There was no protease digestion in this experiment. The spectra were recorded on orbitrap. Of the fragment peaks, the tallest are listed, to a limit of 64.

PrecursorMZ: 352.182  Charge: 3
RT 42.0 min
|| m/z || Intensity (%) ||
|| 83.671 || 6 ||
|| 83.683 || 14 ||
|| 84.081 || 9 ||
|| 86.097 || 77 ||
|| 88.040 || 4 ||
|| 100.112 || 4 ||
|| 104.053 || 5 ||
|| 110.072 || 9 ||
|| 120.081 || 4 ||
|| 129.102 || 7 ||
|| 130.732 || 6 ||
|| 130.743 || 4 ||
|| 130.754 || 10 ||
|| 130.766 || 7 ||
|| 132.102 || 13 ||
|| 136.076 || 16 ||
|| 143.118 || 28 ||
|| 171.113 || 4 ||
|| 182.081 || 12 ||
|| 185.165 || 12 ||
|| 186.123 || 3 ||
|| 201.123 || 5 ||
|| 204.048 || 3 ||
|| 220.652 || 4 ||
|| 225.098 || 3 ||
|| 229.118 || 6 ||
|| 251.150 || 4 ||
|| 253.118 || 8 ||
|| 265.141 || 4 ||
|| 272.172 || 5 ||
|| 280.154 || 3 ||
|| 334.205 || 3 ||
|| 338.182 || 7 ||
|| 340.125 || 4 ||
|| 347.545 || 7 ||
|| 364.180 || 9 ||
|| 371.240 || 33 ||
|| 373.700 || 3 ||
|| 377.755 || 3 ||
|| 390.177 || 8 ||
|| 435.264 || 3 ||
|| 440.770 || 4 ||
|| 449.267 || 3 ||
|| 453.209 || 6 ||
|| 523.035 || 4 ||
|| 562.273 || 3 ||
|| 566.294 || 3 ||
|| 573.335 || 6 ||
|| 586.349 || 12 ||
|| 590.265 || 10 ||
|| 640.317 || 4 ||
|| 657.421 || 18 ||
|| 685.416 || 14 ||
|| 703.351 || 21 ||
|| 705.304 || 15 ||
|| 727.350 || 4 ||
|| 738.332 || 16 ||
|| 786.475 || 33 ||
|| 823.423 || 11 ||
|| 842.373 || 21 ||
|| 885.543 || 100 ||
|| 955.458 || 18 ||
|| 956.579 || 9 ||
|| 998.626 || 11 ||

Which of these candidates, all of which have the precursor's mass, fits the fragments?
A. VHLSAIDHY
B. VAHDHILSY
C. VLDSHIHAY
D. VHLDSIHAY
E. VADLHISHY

The peptide is VLDSHIHAY (C).

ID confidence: near certain
Fragment matches: L/I immonium 86.097; D immonium 88.040; H immonium 110.072; Y immonium 136.076; y1 182.081; a2 185.165; y2 253.118; int. SHI 338.182; int. DSH 340.125; y6^2 364.180; y3 390.177; int. LDSH 453.209; y5 640.317; y6 727.350; y7 842.373; y8 955.458